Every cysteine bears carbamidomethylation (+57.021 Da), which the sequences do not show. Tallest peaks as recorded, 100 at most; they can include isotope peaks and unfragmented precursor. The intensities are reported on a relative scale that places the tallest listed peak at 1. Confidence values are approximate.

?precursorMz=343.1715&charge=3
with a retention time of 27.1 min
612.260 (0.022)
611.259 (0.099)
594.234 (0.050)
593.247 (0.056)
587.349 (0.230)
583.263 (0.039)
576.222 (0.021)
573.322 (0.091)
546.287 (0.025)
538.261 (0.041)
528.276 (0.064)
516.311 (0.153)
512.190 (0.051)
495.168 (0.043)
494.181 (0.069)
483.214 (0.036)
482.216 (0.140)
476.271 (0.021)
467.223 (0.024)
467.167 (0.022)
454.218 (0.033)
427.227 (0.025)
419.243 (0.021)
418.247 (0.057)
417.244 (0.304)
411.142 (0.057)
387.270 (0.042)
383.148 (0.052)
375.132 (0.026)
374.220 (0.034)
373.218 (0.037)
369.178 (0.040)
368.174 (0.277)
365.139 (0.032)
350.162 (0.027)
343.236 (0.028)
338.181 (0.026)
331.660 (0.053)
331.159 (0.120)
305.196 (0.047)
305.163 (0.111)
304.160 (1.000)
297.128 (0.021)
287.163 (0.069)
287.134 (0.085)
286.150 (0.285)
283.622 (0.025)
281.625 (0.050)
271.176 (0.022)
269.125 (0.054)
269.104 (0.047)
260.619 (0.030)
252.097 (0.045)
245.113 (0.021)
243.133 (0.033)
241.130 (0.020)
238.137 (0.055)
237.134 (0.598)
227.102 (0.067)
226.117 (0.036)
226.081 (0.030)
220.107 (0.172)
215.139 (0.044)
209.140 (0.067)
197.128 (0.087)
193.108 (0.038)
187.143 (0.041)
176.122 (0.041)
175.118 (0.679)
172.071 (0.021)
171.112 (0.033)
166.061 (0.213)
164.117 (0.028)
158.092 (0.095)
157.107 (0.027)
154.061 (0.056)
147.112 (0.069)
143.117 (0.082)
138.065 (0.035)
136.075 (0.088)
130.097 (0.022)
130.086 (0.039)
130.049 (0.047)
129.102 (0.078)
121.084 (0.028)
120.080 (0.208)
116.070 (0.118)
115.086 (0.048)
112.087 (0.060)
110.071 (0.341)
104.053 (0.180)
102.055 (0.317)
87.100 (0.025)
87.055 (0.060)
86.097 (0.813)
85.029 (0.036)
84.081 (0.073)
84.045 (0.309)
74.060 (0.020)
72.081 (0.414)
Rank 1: VHMNELER (confident)
Taxon: Mytilus edulis; Measured neutral mass: 1026.493 Da; Order not shown by the fragments: V1-H2
Peak annotations:
- y1, 175.118
- y2, 304.160
- y3, 417.244
- y4, 546.287
- b2, 237.134
- b3, 368.174
- b4, 482.216
- b5, 611.259
- y1-H2O, 157.107
- y1-NH3, 158.092
- y2-H2O, 286.150
- y2-NH3, 287.134
- y4-H2O, 528.276
- b3-H2O, 350.162
- b5-H2O, 593.247
- b5-NH3, 594.234
- b5-H2O(2+), 297.128
- a2, 209.140
- a5, 583.263
- EL-CO internal, 215.139
- EL internal, 243.133
- HM internal, 269.104
- MNE internal, 375.132
- HMN internal, 383.148
- HMNE internal, 512.190
- Imm-V, 72.081
- Imm-E-H2O, 84.045
- Imm-L/I, 86.097
- Imm-N, 87.055
- Imm-E, 102.055
- Imm-M, 104.053
- Imm-H, 110.071
- Imm-R-NH3, 112.087
- Imm-L/I M+1, 87.100
- y1 M+1, 176.122
- b2 M+1, 238.137
- y2 M+1, 305.163
- b3 M+1, 369.178
- y3 M+1, 418.247
- b5 M+1, 612.260

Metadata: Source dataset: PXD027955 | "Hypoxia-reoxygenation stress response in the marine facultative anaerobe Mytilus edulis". Species of origin: Mytilus edulis. Experimental condition: material: digestive gland mitochondria; extract: phosphoprotein enrichment; treatment: normoxic control. The sample was digested using trypsin. What were the spectra measured on? Q Exactive.